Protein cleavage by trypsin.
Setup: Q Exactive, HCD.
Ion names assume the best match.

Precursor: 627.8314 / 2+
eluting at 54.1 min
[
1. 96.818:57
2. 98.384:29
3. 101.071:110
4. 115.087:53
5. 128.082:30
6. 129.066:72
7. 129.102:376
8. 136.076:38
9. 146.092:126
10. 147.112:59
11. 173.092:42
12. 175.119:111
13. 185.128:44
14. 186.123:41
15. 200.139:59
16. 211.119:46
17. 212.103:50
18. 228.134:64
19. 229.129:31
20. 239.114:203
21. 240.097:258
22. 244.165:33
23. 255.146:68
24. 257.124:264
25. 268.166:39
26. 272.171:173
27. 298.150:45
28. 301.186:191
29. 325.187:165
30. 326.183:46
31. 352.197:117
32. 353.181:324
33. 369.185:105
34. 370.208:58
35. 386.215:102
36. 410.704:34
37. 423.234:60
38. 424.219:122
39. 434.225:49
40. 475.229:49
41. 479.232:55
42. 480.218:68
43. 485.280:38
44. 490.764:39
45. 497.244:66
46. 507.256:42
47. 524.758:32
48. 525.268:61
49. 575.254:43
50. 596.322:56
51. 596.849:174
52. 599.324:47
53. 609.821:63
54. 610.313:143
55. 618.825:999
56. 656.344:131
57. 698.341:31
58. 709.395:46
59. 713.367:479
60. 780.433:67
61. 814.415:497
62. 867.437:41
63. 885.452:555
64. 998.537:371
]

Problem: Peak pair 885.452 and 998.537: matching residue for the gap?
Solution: The residue matching the gap of 113.085 is leucine or isoleucine (L/I), residue mass 113.084.

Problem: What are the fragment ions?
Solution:
618.825: precursor-H2O^2
885.452: y(9)
814.415: y(8)
713.367: y(7)
998.537: y(10)
353.181: b(3)-NH3
257.124: b(2)
240.097: b(2)-NH3
239.114: b(2)-H2O
272.171: y(2)
424.219: b(4)-NH3
352.197: b(3)-H2O
175.119: y(1)
101.071: a(1)
369.185: y(3)-NH3
386.215: y(3)
255.146: y(2)-NH3
525.268: b(5)-NH3
423.234: b(4)-H2O
370.208: b(3)
212.103: int. NP
434.225: y(9)-H2O^2
185.128: int. IA
173.092: int. AT
867.437: y(9)-H2O
490.764: y(10)-H2O^2
485.280: y(4)
229.129: a(2)

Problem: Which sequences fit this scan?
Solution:
  QQIATGGNVNPR (confidence 99%)

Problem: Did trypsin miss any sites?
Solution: No site was missed.

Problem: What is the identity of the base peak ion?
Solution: Ion precursor-H2O^2 is the peak at m/z 618.825: the whole peptide after loss of water.

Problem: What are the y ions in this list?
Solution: y1, y2, y3, y4, y7, y8, y9 and y10.